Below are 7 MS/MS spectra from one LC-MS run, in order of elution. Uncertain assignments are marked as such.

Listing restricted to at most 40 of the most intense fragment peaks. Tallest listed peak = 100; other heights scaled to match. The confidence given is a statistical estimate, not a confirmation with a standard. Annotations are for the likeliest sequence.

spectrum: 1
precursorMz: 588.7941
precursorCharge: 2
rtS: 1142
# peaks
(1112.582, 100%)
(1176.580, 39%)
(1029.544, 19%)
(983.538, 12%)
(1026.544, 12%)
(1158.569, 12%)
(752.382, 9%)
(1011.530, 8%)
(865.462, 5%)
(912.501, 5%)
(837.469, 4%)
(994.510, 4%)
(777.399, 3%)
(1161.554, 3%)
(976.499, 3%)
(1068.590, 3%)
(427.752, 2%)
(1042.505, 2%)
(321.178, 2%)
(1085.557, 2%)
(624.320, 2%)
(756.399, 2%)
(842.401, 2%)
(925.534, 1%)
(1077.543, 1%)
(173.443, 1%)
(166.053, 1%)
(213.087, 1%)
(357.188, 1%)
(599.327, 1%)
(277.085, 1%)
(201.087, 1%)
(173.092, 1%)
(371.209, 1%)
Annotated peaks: 166.053 [y1 +M[Oxidation]], 976.499 [y7], 201.087 [b2 +AE], 357.188 [b3 +R], 321.178 [b5 2+ +QR], 1011.530 [b8 +QLE], 277.085 [y2-H2O], 756.399 [y6-CH4SO], 912.501 [y7-CH4SO], 624.320 [b5-NH3], 752.382 [b6-NH3], 865.462 [b7-NH3], 994.510 [b8-NH3], 173.092 [a2], 983.538 [a8], 1176.580 [parent]
Top hit: AERQRQLEM[Oxidation]
Est. probability: 90%
Organism: Homo sapiens

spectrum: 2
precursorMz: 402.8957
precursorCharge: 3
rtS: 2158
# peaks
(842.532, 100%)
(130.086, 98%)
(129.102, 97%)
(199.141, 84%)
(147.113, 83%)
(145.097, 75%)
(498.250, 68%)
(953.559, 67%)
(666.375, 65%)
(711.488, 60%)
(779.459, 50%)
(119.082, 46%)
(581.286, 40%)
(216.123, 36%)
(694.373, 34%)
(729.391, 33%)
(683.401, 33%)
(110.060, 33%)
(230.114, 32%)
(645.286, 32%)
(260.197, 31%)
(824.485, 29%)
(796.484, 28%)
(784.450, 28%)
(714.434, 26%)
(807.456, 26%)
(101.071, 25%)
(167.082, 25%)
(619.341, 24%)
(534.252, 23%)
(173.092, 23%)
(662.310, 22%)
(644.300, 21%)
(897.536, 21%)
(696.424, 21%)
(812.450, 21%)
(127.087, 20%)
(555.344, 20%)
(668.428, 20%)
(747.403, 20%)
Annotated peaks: 147.113 [y1 +K], 260.197 [y2 +L], 173.092 [b2 +AT], 129.102 [y1-H2O], 130.086 [y1-NH3], 842.532 [y7-CH4SO], 145.097 [a2], 101.071 [imm(Q)]
Top hit: ATQM[Oxidation]VRMILK
Est. probability: 55%
Alternatives: ATQMVRM[Oxidation]ILK (confidence 35%)
Localization is not certain.
Organism: Homo sapiens

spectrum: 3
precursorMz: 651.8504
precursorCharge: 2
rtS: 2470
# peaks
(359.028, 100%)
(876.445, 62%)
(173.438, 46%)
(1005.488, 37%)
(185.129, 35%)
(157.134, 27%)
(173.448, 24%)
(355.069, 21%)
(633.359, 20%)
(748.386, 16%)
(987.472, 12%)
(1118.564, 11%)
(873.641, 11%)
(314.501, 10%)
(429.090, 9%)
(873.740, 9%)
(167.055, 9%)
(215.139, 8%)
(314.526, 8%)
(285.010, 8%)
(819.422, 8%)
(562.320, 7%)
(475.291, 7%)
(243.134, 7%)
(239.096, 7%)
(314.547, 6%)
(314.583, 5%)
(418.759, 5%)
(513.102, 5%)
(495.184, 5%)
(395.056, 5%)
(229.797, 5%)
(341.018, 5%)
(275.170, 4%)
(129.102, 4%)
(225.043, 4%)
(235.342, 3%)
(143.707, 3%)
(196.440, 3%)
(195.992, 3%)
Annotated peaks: 562.320 [y5], 633.359 [y6 +A], 876.445 [y8 +EN], 1005.488 [y9 +E], 1118.564 [y10 +L], 185.129 [b2 +LA], 987.472 [y9-H2O], 157.134 [a2]
Top hit: LALEENATSQKV
Est. probability: 85%
Alternatives: AIIEGADASSLQK (confidence 10%)
More than one sequence is compatible with the scan.
Organism: Homo sapiens

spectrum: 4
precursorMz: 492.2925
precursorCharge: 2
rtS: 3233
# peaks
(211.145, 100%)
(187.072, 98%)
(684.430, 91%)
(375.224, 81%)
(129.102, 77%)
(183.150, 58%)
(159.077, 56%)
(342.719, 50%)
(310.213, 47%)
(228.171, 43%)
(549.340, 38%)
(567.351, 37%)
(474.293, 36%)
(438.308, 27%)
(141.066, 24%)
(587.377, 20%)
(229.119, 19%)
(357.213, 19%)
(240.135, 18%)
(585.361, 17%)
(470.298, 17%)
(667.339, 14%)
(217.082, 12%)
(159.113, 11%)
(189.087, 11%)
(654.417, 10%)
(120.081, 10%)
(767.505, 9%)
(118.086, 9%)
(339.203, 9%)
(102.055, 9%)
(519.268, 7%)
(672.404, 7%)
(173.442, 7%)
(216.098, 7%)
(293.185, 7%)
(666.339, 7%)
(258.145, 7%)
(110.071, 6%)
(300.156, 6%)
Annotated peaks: 118.086 [y1 +V], 375.224 [y3 +KE], 474.293 [y4 +V], 587.377 [y5 +L], 684.430 [y6 +P], 342.719 [y6 2+], 187.072 [b2 +GE], 300.156 [b3 +L], 229.119 [y2-H2O], 357.213 [y3-H2O], 159.077 [a2], 183.150 [internal LP-CO], 211.145 [internal LP], 228.171 [internal VK], 240.135 [internal KE-H2O], 258.145 [internal KE], 310.213 [internal PLV], 438.308 [internal PLVK], 470.298 [internal LVKE], 567.351 [internal PLVKE], 102.055 [imm(E)]
Top hit: GELPLVKEV
Est. probability: 99%
Organism: Homo sapiens

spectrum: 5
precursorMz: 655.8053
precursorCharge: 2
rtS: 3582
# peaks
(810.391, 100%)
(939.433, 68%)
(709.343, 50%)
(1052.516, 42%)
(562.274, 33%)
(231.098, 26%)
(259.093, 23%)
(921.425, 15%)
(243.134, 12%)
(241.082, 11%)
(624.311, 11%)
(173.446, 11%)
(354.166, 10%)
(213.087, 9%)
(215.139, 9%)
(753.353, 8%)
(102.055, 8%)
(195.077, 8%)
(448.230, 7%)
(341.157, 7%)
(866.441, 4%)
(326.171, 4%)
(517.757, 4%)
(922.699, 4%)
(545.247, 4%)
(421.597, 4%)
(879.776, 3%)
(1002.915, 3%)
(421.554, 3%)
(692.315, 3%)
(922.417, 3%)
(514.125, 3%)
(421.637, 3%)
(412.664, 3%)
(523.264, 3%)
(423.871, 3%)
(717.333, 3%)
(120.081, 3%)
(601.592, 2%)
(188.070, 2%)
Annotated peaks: 448.230 [y3 +SRW], 562.274 [y4 +N], 709.343 [y5 +F], 810.391 [y6 +T], 939.433 [y7 +E], 1052.516 [y8 +L], 259.093 [b2 +EE], 545.247 [y4-NH3], 692.315 [y5-NH3], 921.425 [y7-H2O], 517.757 [y8-H2O 2+], 241.082 [b2-H2O], 354.166 [b3-H2O], 102.055 [a1], 231.098 [a2], 215.139 [internal EL-CO], 243.134 [internal EL], 120.081 [imm(F)]
Top hit: EELETFNSRW
Est. probability: 99%
Organism: Homo sapiens

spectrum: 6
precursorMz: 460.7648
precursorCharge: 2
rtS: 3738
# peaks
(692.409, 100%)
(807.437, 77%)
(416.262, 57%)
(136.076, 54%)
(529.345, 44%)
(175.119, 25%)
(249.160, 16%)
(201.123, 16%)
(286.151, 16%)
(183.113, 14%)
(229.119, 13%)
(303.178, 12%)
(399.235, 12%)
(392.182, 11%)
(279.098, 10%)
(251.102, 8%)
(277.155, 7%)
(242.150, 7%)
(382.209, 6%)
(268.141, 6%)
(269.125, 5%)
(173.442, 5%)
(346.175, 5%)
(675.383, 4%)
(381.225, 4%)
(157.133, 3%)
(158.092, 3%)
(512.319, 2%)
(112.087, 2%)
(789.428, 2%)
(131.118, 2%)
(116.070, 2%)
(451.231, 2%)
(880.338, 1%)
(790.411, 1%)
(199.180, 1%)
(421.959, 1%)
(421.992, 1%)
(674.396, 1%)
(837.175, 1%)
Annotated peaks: 175.119 [y1 +R], 303.178 [y2 +Q], 416.262 [y3 +L], 529.345 [y4 +I], 692.409 [y5 +Y], 807.437 [y6 +D], 229.119 [b2 +LD], 392.182 [b3 +Y], 158.092 [y1-NH3], 286.151 [y2-NH3], 399.235 [y3-NH3], 512.319 [y4-NH3], 675.383 [y5-NH3], 789.428 [y6-H2O], 790.411 [y6-NH3], 201.123 [a2], 242.150 [internal LQ], 249.160 [internal YI-CO], 251.102 [internal DY-CO], 277.155 [internal YI], 279.098 [internal DY], 112.087 [imm(R-NH3)], 136.076 [imm(Y)]
Top hit: LDYILQR
Est. probability: 90%

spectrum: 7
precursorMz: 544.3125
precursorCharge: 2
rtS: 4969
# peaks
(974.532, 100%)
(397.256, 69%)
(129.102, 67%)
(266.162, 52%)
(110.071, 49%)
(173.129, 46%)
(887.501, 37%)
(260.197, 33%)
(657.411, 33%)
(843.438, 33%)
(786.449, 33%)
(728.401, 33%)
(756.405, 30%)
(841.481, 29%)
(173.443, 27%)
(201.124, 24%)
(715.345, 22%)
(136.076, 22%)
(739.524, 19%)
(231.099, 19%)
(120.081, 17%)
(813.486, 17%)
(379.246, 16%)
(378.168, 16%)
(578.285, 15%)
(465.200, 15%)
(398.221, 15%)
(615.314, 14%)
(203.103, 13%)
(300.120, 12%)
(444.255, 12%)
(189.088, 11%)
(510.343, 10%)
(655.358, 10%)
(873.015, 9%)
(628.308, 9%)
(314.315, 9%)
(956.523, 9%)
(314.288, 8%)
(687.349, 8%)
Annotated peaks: 260.197 [y2 +KL], 397.256 [y3 +H], 510.343 [y4 +I], 657.411 [y5 +F], 786.449 [y6 +E], 887.501 [y7 +T], 444.255 [y7 2+], 974.532 [y8 +S], 201.124 [b2 +IS], 578.285 [b5 +TEF], 956.523 [b8 +IHK], 379.246 [y3-H2O], 173.129 [a2], 189.088 [internal ST], 203.103 [internal TE-CO], 231.099 [internal TE], 266.162 [internal HK], 378.168 [internal TEF], 398.221 [internal FIH], 465.200 [internal STEF], 110.071 [imm(H)], 120.081 [imm(F)]
Top hit: ISTEFIHKL
Est. probability: 99%
Organism: Homo sapiens

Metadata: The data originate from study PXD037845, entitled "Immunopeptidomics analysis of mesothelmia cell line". The sample was obtained from Homo sapiens. No enzymatic digestion preceded the measurement of these peptides. The instrument used was Orbitrap Fusion.